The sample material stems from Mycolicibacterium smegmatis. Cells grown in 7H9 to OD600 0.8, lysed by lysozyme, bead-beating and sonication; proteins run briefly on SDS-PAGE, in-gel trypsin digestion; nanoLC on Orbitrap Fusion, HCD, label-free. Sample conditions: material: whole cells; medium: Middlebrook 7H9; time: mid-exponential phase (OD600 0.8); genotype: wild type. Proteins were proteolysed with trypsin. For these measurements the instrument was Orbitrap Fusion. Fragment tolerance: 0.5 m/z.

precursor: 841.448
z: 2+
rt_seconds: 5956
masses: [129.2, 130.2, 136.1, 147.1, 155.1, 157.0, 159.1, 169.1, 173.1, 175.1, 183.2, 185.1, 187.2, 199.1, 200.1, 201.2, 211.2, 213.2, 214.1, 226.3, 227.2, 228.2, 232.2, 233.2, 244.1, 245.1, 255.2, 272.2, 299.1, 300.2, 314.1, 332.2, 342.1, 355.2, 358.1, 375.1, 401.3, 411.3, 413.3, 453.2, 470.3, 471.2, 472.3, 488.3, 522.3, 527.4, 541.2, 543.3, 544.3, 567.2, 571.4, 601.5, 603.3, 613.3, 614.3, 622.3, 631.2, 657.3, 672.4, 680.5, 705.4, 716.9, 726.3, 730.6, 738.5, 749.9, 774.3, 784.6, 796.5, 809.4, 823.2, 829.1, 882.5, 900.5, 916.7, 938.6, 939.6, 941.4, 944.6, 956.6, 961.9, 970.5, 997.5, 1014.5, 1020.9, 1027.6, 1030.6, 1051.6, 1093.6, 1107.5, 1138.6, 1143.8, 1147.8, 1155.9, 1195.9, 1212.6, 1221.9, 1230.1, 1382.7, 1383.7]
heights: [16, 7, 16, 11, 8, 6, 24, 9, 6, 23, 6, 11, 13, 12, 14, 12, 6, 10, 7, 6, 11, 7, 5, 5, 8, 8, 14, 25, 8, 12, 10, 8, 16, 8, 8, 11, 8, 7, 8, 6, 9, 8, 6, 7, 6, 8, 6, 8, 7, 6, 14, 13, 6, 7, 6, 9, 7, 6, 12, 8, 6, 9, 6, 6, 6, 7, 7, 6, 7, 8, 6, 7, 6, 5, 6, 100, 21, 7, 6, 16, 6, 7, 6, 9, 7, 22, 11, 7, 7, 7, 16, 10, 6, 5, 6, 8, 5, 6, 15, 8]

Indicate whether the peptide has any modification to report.
Negative.

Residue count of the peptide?
Its length is 15 residues.

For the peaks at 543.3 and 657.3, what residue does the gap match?
A residue mass of 114.0, that of asparagine (N), matches the observed gap of 114.0.

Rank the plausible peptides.
WLDESIPALNGLTPR (prob. 99%)

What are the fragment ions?
175.1 (y1); 255.2 (y2-NH3); 272.2 (y2 or a2); 300.2 (b2); 355.2 (y3-H2O); 543.3 (y5); 544.3 (b4); 603.3 (a5); 613.3 (b5-H2O); 631.2 (b5); 657.3 (y6); 726.3 (b6-H2O); 938.6 (y9); 939.6 (y9+i); 997.5 (a9); 1051.6 (y10); 1138.6 (y11); 1382.7 (y13); 1383.7 (y13+i)

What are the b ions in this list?
b2, b4 and b5.

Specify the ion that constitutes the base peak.
The peak at m/z 938.6 comes from y9, that is, the last 9 residues (PALNGLTPR), charge 1+.

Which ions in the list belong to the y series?
y1, y5, y6, y9, y10, y11 and y13.

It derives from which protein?
SEC-C motif domain protein (MSMEI_1247, I7FFT2), residues 749 to 763.